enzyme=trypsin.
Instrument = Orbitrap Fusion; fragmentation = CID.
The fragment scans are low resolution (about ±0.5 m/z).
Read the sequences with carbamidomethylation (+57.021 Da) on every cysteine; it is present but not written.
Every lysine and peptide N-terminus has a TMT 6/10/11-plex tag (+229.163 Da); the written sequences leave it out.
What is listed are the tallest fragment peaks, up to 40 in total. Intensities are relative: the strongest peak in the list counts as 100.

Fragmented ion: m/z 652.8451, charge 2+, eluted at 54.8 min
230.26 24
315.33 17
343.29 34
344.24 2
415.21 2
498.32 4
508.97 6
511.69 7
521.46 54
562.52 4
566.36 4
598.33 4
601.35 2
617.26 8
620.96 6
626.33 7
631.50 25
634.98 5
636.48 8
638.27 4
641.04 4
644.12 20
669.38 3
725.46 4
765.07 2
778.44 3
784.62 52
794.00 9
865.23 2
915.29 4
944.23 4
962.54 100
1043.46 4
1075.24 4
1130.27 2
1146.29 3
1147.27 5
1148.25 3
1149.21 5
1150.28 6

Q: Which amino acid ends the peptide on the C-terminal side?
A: Arginine (R)

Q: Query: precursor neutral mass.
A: 1303.676 Da; that is (m/z − 1.00728) times 2.

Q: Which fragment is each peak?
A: 962.54 (y9); 521.46 (y4); 784.62 (b6); 343.29 (b1); 644.12 (p-H2O²⁺); 315.33 (a1); 636.48 (y5); 1043.46 (b8); 598.33 (b4); 778.44 (y7); 669.38 (b5)

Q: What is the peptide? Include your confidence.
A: LPSAADMQSR
Confidence: confident

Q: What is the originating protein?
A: E3 ubiquitin-protein ligase MYCBP2 (MYCBP2, O75592), residues 1159 to 1168.

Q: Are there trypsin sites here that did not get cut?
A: No, none.

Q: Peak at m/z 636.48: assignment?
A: The peak at m/z 636.48 comes from y5, that is, the last 5 residues (DMQSR), charge 1+.

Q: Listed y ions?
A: y4, y5, y7 and y9.